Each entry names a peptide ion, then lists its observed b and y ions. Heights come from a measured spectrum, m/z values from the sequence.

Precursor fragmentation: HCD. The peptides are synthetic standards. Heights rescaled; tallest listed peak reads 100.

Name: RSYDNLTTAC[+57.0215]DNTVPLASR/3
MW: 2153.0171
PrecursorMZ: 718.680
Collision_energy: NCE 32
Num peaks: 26
175.1190 6 y(1)
262.1510 4 y(2)
272.1661 13 y(5)++
333.1881 7 y(3)
375.1825 2 b(6)++
425.7063 3 b(7)++
446.2722 4 y(4)
476.2302 2 b(8)++
522.2307 8 b(4)
543.3250 100 y(5)
636.2736 18 b(5)
642.3933 16 y(6)
743.4410 9 y(7)
749.3577 18 b(6)
756.8228 5 b(13)++
850.4053 15 b(7)
857.4839 10 y(8)
951.4531 12 b(8)
972.5109 11 y(9)
1022.4902 16 b(9)
1132.5415 10 y(10)
1182.5208 5 b(10)
1203.5786 4 y(11)
1297.5477 5 b(11)
1304.6263 2 y(12)
1611.7068 2 b(14)

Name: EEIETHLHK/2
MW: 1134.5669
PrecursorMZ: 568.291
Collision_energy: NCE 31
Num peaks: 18
147.1128 46 y(1)
259.0925 100 b(2)
284.1717 69 y(2)
318.1848 5 y(5)++
372.1765 10 b(3)
382.7061 10 y(6)++
397.2558 28 y(3)
439.2481 43 y(7)++
495.2380 13 b(8)++
503.7694 5 y(8)++
534.3147 34 y(4)
635.3624 91 y(5)
739.3257 10 b(6)
764.4050 99 y(6)
852.4098 17 b(7)
877.4890 78 y(7)
989.4687 29 b(8)
1006.5316 4 y(8)

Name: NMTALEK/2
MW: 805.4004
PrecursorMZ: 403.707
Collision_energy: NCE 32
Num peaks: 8
147.1128 51 y(1)
246.0907 14 b(2)
276.1554 55 y(2)
346.6860 2 y(6)++
389.2395 46 y(3)
460.2766 69 y(4)
561.3243 100 y(5)
692.3647 13 y(6)

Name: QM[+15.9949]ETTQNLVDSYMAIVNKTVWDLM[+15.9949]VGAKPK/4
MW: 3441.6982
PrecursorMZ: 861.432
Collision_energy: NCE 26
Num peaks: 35
147.1128 14 y(1)
244.1656 25 y(2)
276.1013 16 b(2)
430.2571 10 y(8)++
500.3191 17 y(5)
506.1915 8 b(4)
580.8102 19 y(10)++
599.3875 11 y(6)
607.2392 8 b(5)
629.3571 11 y(17)+++
673.0373 11 y(18)+++
727.3917 38 y(19)+++
735.2978 12 b(6)
746.4229 12 y(7)
756.4024 21 y(20)+++
794.7447 15 y(21)+++
801.9373 19 y(14)++
827.7675 32 y(22)+++
849.3407 43 b(7)
851.4714 42 y(15)++
865.4622 40 y(23)+++
903.4765 35 y(24)+++
908.0135 43 y(16)++
943.5320 70 y(17)++
946.1627 31 y(25)+++
974.5339 21 y(9)
979.8453 32 y(26)+++
1009.0523 62 y(18)++
1013.5278 19 y(27)+++
1056.5420 18 y(28)+++
1090.5840 28 y(19)++
1134.1000 23 y(20)++
1160.6133 15 y(10)
1191.6134 100 y(21)++
1241.1477 42 y(22)++

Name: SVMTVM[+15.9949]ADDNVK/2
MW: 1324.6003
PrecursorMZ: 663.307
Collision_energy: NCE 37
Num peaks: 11
147.1128 54 y(1)
187.1077 100 b(2)
246.1812 11 y(2)
360.2242 27 y(3)
419.1959 11 b(4)
475.2511 44 y(4)
590.2780 26 y(5)
661.3151 96 y(6)
808.3505 66 y(7)
907.4189 31 y(8)
1008.4666 29 y(9)

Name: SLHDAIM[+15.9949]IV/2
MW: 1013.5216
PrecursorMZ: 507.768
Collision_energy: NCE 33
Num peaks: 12
118.0863 16 y(1)
201.1234 3 b(2)
231.1703 24 y(2)
319.1689 4 b(6)++
338.1823 10 b(3)
378.2057 3 y(3)
392.6866 11 b(7)++
453.2092 18 b(4)
524.2463 49 b(5)
637.3304 100 b(6)
784.3658 73 b(7)
897.4499 7 b(8)

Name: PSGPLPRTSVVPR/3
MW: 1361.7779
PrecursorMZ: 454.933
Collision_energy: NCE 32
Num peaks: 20
175.1190 2 y(1)
185.0921 4 b(2)
242.1135 3 b(3)
272.1717 2 y(2)
339.1663 1 b(4)
371.2401 1 y(3)
447.2456 1 b(9)++
452.2504 1 b(5)
456.2747 6 y(8)++
470.3085 1 y(4)
512.8167 2 y(9)++
557.3406 1 y(5)
561.3431 10 y(10)++
589.8538 43 y(11)++
594.8404 1 b(12)++
633.3699 100 y(12)++
658.3882 2 y(6)
911.5421 1 y(8)
992.5524 1 b(10)
1091.6207 1 b(11)

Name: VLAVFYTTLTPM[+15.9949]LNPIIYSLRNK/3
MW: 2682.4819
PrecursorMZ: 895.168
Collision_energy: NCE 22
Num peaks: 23
147.1128 1 y(1)
213.1598 3 b(2)
284.1969 7 b(3)
383.2653 5 b(4)
530.3337 3 b(5)
530.3409 3 y(4)
609.3537 1 y(10)++
693.3970 3 b(6)
739.4134 1 y(12)++
780.4363 1 y(6)
787.9398 12 y(13)++
794.4447 1 b(7)
838.4636 15 y(14)++
893.5203 1 y(7)
895.4924 100 b(8)
945.5295 7 y(16)++
996.0533 11 y(17)++
1008.5764 1 b(9)
1077.5850 10 y(18)++
1109.6241 2 b(10)
1151.1193 14 y(19)++
1200.6534 3 y(20)++
1236.1720 4 y(21)++

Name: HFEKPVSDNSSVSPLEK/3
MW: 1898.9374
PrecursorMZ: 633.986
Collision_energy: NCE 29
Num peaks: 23
147.1128 100 y(1)
276.1554 35 y(2)
285.1346 54 b(2)
369.7003 36 b(6)++
413.2163 23 b(7)++
414.1772 21 b(3)
470.7298 87 b(8)++
486.2922 65 y(4)
527.7513 28 b(9)++
542.2722 32 b(4)
571.2673 34 b(10)++
573.3243 60 y(5)
614.7833 39 b(11)++
672.3926 28 y(6)
707.8335 53 b(13)++
738.3933 39 b(6)
759.4247 92 y(7)
808.4123 28 y(15)++
846.4567 63 y(8)
881.9465 76 y(16)++
960.4996 49 y(9)
1162.5586 53 y(11)
1358.6798 29 y(13)